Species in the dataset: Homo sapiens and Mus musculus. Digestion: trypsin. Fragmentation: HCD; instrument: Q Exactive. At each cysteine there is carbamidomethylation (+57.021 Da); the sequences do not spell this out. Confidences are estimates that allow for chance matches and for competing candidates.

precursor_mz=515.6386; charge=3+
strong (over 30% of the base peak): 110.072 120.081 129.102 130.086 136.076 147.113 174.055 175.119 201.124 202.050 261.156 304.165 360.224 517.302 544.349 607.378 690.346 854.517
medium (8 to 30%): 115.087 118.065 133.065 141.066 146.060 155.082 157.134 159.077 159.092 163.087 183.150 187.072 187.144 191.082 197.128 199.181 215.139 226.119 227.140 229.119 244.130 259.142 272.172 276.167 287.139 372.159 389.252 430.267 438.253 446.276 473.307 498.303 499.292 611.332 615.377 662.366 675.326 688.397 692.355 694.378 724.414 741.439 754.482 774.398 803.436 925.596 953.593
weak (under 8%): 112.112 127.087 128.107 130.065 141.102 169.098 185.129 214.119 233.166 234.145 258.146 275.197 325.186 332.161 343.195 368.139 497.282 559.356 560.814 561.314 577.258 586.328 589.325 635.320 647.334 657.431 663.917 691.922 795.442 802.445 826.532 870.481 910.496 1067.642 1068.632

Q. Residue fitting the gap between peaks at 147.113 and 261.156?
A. The observed gap, 114.043, agrees with the residue mass of asparagine (N), 114.043.

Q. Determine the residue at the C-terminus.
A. Lysine [K].

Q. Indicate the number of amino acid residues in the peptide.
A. Its length is 13 residues.

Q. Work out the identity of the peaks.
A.
147.113,y1
261.156,y2
360.224,y3
473.307,y4
544.349,y5
657.431,y6
754.482,y7
607.378,y11++
663.917,y12++
332.161,b2
692.355,b5
129.102,y1-H2O
130.086,y1-NH3
244.130,y2-NH3
343.195,y3-NH3
675.326,b5-NH3
774.398,b6-NH3
191.082,a1
304.165,a2
120.081,imm. F
159.092,imm. W

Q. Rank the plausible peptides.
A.
- W[+31.9898]LGFRVPLAIVNK, 90%

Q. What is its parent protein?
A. Cytoplasmic dynein 1 heavy chain 1 (DYNC1H1, Q14204, Homo sapiens), residues 755 to 767 (other genes whose proteins hold it: 1).